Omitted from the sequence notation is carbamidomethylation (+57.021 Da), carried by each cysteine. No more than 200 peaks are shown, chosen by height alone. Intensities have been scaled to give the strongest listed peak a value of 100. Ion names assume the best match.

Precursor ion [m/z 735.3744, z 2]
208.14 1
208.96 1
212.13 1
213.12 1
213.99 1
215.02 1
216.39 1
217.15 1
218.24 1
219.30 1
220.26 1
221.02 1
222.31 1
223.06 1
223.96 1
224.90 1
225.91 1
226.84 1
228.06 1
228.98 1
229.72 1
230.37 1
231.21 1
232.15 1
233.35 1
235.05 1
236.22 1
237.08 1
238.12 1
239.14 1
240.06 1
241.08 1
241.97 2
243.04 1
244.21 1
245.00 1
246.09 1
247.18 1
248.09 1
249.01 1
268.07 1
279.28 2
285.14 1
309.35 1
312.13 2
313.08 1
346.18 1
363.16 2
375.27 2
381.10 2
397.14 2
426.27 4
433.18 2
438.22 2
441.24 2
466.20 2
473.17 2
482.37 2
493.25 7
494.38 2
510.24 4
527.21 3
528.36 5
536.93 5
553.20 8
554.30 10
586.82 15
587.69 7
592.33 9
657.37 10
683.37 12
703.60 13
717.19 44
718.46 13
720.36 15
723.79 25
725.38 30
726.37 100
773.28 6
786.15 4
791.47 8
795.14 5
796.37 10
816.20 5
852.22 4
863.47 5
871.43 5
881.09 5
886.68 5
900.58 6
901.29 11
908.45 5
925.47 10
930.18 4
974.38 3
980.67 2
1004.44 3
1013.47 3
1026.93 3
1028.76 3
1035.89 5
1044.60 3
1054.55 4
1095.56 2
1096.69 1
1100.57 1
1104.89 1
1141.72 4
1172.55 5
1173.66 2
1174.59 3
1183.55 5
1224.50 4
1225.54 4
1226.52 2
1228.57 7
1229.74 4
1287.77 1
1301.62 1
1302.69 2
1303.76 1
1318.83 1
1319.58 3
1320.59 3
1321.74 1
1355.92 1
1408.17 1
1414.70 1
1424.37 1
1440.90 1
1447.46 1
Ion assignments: parent-H2O++ 726.37; y(5) 683.37; y(6) 796.37; y(7) 925.47; b(6)-NH3 657.37; y(4) 554.30; y(10) 1228.57; y(7)-NH3 908.45; y(3) 426.27; y(8) 1054.55; y(10) isotope 1229.74; b(11) 1319.58; b(10)-NH3 1174.59; b(9) 1044.60; b(5)-H2O 527.21; b(11) isotope 1320.59
Top hit: QLSSEELEQFQK[Label:2H(4)] - 99%
Modified residues: a SILAC label on K12
Monoisotopic mass: 1468.7347 Da
Matched intensity: 34%
Source protein: Isoleucine--tRNA ligase, cytoplasmic (IARS1, P41252)
Species: Homo sapiens
Neutral mass: 1468.734 Da

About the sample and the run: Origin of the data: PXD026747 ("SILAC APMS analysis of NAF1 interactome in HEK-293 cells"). Biological source: Homo sapiens. SILAC (light/medium/heavy) GFP-Trap IP, SDS-PAGE, ten gel slices, in-gel trypsin digestion, nanoLC on LTQ Orbitrap Elite, CID in ion trap. Cleaved with trypsin. Which instrument? LTQ Orbitrap Elite. Fragment tolerance: 0.5 m/z.